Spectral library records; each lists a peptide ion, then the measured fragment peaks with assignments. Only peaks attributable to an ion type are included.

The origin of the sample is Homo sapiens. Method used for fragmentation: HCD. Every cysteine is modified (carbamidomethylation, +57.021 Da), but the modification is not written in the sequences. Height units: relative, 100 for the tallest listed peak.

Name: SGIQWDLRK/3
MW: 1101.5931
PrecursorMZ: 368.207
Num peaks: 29
117.067 19 a2
129.103 9 y1-H2O
130.087 4 y1-NH3
143.119 55 int(GI-CO)
145.062 19 b2
147.114 5 y1
159.093 15 W immonium
171.115 12 int(GI)
208.654 15 y3++
240.134 3 b3-H2O
242.152 13 int(IQ)
270.194 2 int(LR)
299.173 5 int(GIQ)
303.216 13 y2
350.691 12 y5-NH3++
359.207 12 y5++
414.232 46 y6-H2O++
414.725 100 y6-NH3++
416.300 73 y3
423.240 20 y6++
479.777 21 y7++
508.289 24 y8++
513.321 3 y4-H2O
531.327 38 y4
699.388 3 y5-H2O
717.408 68 y5
827.461 3 y6-H2O
828.445 13 y6-NH3
845.467 35 y6
Posterior probability: 0.99

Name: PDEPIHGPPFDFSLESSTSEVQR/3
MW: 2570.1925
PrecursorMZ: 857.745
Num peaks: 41
102.056 8 E immonium
110.072 14 H immonium
120.082 37 F immonium
173.129 10 int(SL-CO)
175.120 18 y1
185.094 7 a2
201.125 10 int(SL)
213.088 20 b2
215.140 9 int(LE-CO)
225.124 9 int(LE-H2O)
235.109 9 int(FS)
243.136 12 int(LE)
303.179 7 y2
342.131 26 b3
402.250 11 y3
531.292 8 y4
552.269 7 b5
601.781 39 b11++
618.324 39 y5
675.314 13 b12++
689.330 22 b6
709.827 29 b13-H2O++
718.832 20 b13++
746.350 13 b7
766.371 9 b14-H2O++
775.376 7 b14++
806.405 49 y7
839.898 9 b15++
893.438 100 y8
913.439 9 y16++
1004.468 15 y9-H2O
1010.477 8 y18++
1022.480 83 y9
1087.526 10 b10
1135.566 25 y10
1202.547 21 b11
1222.597 20 y11
1349.620 8 b12
1369.679 7 y12
1418.643 11 b13-H2O
1436.654 11 b13
Posterior probability: 0.99

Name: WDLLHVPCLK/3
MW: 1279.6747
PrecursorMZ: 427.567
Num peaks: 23
110.071 100 H immonium
129.102 28 y1-H2O
130.086 25 y1-NH3
147.112 19 y1
159.091 71 W immonium
201.123 17 int(DL-CO)
229.119 18 int(DL)
230.095 5 int(PC-CO)
237.132 5 int(HV)
251.150 6 int(LH)
258.090 34 int(PC)
260.196 10 y2
371.175 9 int(PCL)
377.203 7 y6++
420.226 22 y3
421.887 9 precursor-NH3+++
433.746 9 y7++
479.257 16 int(DLLH)
511.252 5 b8++
517.279 98 y4
547.804 25 y9++
616.346 11 y5
753.398 7 y6
Posterior probability: 0.99